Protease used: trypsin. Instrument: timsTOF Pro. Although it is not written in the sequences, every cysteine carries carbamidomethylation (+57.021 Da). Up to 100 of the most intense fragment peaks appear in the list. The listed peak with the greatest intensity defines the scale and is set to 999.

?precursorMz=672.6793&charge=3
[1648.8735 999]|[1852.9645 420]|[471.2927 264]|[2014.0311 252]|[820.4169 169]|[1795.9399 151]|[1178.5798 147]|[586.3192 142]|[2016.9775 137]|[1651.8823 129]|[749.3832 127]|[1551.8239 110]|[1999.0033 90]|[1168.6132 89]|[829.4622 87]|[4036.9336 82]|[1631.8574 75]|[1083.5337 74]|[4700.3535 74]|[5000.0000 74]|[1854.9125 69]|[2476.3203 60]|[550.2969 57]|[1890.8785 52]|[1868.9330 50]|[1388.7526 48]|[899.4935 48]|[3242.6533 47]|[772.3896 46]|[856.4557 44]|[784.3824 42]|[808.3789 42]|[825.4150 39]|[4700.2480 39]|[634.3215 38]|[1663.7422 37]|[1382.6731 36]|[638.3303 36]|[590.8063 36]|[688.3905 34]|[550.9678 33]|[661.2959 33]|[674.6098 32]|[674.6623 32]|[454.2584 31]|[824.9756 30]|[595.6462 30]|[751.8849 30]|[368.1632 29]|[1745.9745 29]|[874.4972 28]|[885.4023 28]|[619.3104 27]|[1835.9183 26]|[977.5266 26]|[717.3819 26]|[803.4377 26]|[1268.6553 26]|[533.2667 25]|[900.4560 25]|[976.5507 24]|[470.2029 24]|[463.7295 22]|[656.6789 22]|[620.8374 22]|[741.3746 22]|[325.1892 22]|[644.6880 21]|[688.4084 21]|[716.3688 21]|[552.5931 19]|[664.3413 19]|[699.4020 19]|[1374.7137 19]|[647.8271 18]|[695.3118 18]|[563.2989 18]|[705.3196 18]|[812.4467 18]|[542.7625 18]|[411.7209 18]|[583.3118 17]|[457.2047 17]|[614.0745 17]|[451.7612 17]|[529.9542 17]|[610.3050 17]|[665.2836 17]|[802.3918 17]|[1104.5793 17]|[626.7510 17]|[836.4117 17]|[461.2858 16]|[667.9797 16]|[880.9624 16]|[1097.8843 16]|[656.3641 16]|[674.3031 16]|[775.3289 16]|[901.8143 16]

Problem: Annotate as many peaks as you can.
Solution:
471.29 → y4
586.32 → y5 +D
749.38 → y6 +Y
820.42 → y7 +A
1388.75 → y12
1551.82 → y13 +Y
1648.87 → y14 +P
550.30 → y14^3
1795.94 → y15 +F
1852.96 → y16 +G
368.16 → b3 +YGF
784.38 → b6 +PYR
1083.53 → b9 +PTT
634.32 → b11^2 +LA
1631.86 → y14-NH3
1835.92 → y16-NH3
533.27 → b9-H2O^2
325.19 → int PVQ
716.37 → int PYRPTT

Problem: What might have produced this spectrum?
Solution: YGFPYRPTTLAYDPVQK, very strong